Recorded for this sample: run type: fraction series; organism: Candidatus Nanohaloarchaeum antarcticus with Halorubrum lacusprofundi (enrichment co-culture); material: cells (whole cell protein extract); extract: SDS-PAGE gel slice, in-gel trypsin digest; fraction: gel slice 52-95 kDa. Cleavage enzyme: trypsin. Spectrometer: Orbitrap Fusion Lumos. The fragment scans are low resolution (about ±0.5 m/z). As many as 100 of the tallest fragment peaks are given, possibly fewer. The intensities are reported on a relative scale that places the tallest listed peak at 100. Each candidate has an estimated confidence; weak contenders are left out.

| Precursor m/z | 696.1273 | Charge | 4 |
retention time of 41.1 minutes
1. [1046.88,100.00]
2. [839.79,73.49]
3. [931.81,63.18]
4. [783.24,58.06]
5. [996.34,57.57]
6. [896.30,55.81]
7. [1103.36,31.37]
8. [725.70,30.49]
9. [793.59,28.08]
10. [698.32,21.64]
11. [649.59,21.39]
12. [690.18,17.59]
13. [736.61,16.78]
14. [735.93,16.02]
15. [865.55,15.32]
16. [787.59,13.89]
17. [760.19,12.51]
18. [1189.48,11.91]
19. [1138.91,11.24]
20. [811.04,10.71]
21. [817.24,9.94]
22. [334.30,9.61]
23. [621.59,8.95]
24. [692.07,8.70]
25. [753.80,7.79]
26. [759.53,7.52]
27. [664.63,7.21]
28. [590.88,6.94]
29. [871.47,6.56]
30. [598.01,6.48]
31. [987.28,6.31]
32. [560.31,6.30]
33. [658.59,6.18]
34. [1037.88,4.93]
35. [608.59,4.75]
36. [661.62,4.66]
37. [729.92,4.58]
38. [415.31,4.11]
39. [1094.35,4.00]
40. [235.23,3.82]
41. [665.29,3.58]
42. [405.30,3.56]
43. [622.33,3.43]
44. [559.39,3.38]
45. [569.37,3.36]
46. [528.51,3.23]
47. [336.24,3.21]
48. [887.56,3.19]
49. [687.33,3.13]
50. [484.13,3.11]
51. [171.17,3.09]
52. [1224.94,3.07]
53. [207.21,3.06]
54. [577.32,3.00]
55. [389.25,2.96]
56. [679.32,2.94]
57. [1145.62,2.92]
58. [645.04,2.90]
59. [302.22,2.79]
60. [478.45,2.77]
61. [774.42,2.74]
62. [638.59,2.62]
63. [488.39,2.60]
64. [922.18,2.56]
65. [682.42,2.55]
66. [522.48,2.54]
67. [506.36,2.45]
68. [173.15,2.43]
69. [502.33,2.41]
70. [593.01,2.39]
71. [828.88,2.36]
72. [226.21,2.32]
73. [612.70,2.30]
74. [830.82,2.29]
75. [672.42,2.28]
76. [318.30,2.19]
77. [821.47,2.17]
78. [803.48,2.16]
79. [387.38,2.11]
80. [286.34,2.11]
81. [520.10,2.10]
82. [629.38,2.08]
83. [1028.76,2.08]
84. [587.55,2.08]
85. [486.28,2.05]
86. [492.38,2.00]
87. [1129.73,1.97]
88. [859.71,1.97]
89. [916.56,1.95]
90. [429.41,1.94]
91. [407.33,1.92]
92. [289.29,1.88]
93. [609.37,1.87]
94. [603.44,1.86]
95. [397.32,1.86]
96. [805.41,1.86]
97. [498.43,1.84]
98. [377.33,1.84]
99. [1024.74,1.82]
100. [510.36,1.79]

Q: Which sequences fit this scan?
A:
#1 GIYATALTEALLDAGHEVVGASTPIRR	99%

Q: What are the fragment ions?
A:
b2: 171.17
b3: 334.30
b4: 405.30
b5: 506.36
b6: 577.32
y18^3+: 621.59
b7-H2O: 672.42
y13^2+ or b7: 690.18
y20^3+: 698.32
y14^2+: 725.70
y21^3+: 735.93
y15^2+: 783.24
y23^3+: 793.59
y24-H2O^3+: 811.04
y24^3+: 817.24
y16^2+: 839.79
y17^2+: 896.30
y18^2+: 931.81
y19^2+: 996.34
y20^2+: 1046.88
y21^2+: 1103.36
y22^2+: 1138.91
y23^2+: 1189.48

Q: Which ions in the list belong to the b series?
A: b2, b3, b4, b5 and b6.